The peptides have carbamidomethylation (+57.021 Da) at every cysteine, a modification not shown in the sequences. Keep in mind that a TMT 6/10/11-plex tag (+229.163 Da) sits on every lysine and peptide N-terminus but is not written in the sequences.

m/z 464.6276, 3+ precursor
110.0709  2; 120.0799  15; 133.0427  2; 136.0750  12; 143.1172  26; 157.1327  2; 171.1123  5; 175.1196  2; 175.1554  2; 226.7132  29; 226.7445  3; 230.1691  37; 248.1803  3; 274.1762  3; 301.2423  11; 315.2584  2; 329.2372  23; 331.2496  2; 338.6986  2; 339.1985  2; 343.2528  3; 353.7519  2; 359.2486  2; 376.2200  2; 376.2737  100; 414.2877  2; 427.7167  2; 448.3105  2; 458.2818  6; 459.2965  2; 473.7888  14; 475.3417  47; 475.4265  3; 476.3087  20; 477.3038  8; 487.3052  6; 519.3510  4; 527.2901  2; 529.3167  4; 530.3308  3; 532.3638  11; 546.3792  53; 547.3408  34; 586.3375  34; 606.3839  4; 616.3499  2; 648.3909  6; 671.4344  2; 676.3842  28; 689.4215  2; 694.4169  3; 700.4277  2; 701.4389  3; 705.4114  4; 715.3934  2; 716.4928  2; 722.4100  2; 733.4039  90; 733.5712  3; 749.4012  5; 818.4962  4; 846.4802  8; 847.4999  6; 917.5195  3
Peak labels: 120.0799 = immonium F, 143.1172 = GI-CO internal, 171.1123 = GI internal, 230.1691 = tag ion, 301.2423 = a1, 329.2372 = b1, 359.2486 = y1-NH3, 376.2737 = y1, 448.3105 = a2, 475.3417 = y2, 476.3087 = b2, 477.3038 = b2+i, 519.3510 = a3, 546.3792 = y3, 547.3408 = b3, 648.3909 = a4, 676.3842 = b4, 705.4114 = a5, 715.3934 = b5-H2O, 733.4039 = b5, 818.4962 = a6, 846.4802 = b6, 917.5195 = b7
Interpretation: VFAEGIAVK [0.90]
Molecular formula: C60[13C]8H112N12[15N]2O16
Calculated mass: 1390.8590 Da
Bond coverage: 8 of 8
Residues whose order the peaks leave open: none

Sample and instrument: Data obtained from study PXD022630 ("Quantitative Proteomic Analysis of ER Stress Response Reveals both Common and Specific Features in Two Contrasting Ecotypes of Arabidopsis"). The sample is from Arabidopsis thaliana. Conditions of this sample: material: whole seedlings. The peptides result from digestion with trypsin. Setup: Q Exactive, HCD.